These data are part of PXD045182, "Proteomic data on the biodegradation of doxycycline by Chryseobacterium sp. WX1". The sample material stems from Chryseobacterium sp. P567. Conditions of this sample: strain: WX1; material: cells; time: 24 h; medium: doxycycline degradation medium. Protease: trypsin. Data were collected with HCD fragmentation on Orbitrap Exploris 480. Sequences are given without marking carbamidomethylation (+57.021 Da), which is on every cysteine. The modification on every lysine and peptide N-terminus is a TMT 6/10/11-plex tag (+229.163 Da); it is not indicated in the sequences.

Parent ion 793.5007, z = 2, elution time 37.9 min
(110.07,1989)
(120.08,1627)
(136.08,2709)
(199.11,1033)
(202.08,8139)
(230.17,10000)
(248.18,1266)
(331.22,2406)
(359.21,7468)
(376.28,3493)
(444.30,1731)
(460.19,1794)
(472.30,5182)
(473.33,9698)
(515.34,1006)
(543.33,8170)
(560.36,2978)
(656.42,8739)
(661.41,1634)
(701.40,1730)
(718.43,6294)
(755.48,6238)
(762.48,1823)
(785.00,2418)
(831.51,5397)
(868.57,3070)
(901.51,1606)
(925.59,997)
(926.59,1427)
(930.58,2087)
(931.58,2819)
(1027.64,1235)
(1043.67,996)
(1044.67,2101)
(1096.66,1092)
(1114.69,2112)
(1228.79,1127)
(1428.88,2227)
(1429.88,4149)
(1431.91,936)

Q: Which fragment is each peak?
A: whole tag 230.17 | y2 473.33 | b4 656.42 | b3 543.33 | b1 359.21 | y5 718.43 | b5 755.48 | y6 831.51 | b2 472.30 | y1 376.28 | b6 868.57 | y3 560.36 | a1 331.22 | y7 930.58 | a2 444.30 | y5-NH3 701.40 | y4 661.41 | a3 515.34 | b7 925.59 | y8 1043.67

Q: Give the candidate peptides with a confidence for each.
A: EIALVLGTSPK (0.99)

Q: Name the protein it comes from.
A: SanA protein (EU348_22000, A0A411DTR2, Chryseobacterium indologenes), residues 48 to 58 (other genes whose proteins hold it: 2).